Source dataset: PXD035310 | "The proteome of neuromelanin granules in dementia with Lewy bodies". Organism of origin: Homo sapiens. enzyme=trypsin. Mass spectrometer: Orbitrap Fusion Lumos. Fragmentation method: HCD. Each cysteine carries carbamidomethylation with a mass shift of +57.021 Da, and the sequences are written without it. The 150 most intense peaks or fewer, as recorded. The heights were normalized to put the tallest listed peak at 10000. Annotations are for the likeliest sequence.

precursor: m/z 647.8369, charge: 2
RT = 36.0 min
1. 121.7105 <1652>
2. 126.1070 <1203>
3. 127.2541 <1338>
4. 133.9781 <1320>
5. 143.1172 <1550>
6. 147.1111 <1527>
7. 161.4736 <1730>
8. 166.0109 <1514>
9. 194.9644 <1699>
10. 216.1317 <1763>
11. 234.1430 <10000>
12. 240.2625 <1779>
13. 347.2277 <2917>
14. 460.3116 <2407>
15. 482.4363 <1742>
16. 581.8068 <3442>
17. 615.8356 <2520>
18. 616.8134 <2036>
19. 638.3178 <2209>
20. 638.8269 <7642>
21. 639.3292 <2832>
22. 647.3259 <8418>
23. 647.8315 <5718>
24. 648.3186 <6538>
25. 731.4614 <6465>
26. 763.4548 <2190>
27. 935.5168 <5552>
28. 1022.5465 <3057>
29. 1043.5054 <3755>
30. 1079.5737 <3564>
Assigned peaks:
* 147.1111 = y1
* 216.1317 = y2-H2O
* 234.1430 = y2
* 347.2277 = y3
* 460.3116 = y4
* 581.8068 = y12-H2O^2
* 615.8356 = precursor-CH4SO^2
* 638.8269 = precursor-H2O^2
* 639.3292 = precursor-H2O^2 isotope
* 647.8315 = precursor^2
* 731.4614 = y7
* 935.5168 = y9
* 1022.5465 = y10
* 1043.5054 = b12-H2O
* 1079.5737 = y11
Match: GGTGSGM[+15.9949]GTLLISK
ID confidence: 50%
Also possible: GGTGSGM[+15.9949]GTLLLSK [50%]
The I/L forms fit the peaks equally well.
Neutral mass: 1293.659 Da